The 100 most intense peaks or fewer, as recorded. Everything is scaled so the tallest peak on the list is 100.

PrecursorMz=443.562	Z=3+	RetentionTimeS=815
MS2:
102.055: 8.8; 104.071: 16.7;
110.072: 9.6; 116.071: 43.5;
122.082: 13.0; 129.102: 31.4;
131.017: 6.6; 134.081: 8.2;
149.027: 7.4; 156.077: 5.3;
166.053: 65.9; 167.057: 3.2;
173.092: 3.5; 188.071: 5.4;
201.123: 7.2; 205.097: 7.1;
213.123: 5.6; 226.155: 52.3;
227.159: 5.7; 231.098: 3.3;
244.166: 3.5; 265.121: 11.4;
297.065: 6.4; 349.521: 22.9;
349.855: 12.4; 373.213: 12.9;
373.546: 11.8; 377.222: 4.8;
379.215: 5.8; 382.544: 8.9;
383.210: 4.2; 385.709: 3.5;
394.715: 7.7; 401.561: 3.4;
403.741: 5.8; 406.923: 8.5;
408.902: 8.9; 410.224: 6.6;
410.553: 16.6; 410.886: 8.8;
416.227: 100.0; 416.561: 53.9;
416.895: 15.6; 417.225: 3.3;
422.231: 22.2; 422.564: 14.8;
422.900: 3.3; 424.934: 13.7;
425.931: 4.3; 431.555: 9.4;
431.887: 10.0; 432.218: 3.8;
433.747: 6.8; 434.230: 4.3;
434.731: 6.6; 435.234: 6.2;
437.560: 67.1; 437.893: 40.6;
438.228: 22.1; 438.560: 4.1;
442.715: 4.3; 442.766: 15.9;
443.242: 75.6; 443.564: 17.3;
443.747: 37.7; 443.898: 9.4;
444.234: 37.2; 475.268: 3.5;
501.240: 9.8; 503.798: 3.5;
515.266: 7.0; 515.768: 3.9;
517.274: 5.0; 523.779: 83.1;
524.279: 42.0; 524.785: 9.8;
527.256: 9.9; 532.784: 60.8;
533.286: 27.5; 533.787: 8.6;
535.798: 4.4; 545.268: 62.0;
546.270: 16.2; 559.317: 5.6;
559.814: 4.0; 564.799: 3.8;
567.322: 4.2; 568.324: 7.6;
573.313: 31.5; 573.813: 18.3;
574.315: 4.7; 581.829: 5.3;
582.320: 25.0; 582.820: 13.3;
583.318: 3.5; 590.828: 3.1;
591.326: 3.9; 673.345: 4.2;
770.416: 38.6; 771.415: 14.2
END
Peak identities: 166.053: y_1 +M(+15.99), 265.121: y_2 +V, 535.798: y_8++, 475.268: b_7++, 532.784: b_8++ +D, 582.320: b_9++ +V, 201.123: y_2-CH4SO, 503.798: y_8-CH4SO++, 523.779: b_8-H2O++, 573.313: b_9-H2O++, 102.055: a_1, 231.098: a_2, 422.231: p-CH4SO+++, 437.560: p-H2O+++, 443.564: p+++, 110.072: imm. H, 167.057: y_1 iso1, 422.564: p-CH4SO+++ iso1, 422.900: p-CH4SO+++ iso2, 437.893: p-H2O+++ iso1, 438.228: p-H2O+++ iso2, 438.560: p-H2O+++ iso3, 443.898: p+++ iso1, 524.279: b_8-H2O++ iso1, 524.785: b_8-H2O++ iso2, 533.286: b_8++ iso1, 533.787: b_8++ iso2, 573.813: b_9-H2O++ iso1, 574.315: b_9-H2O++ iso2, 582.820: b_9++ iso1, 583.318: b_9++ iso2
Peptide call: EEKRLRHDVM(+15.99)
Estimated probability: 0.99
Could also be: none close
Bonds covered: 4 of 9
From protein: Adenylosuccinate lyase (ADSL, P30566)
Residues: 80-89
Taxon: Homo sapiens
Residues whose order the peaks leave open: K3-H7

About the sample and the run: Taxonomy: Homo sapiens. Sample conditions: strain: HMy2.C1R transfected with HLA-B*40:02; material: B lymphoblastoid cells; extract: HLA class I-bound peptides (W6/32 immunoaffinity, acid elution). Which protease was used? None; the peptides were measured undigested. Measured on Q Exactive (HCD).